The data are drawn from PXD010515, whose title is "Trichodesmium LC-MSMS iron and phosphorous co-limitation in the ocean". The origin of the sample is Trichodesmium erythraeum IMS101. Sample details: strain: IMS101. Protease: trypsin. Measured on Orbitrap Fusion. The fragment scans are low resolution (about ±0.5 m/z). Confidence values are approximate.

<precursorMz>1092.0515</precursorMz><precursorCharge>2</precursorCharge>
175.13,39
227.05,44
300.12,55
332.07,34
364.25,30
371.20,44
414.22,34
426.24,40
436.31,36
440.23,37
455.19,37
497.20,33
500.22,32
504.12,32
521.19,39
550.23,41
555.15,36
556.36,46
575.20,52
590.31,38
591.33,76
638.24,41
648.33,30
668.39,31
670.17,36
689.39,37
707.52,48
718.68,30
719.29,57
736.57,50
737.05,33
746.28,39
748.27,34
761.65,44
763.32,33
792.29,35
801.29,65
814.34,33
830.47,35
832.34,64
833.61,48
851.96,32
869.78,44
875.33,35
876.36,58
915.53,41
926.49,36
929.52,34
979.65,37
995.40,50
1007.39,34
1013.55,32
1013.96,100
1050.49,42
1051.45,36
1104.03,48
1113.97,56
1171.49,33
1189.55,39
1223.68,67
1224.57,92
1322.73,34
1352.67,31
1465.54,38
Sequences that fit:
#1 MFGFVHLYNGQEAVSSGVIK, highly likely
PTMs: none | Molecular formula: C100H151N25O28S | Intensity explained: 10% | Backbone bonds with an ion: 5 of 19 | Source protein: Pyruvate dehydrogenase E1 component subunit alpha (pdhA, Q10UV4) | Residues: 48-67 | Taxon: Trichodesmium erythraeum | Precursor neutral mass: 2182.088 Da | Order taken from the database: M1-H6, N9-A13, S15-K20
Fragment annotation:
- 590.31: y6
- 689.39: y7
- 719.29: b6
- 832.34: b7
- 995.40: b8
- 814.34: b7-H2O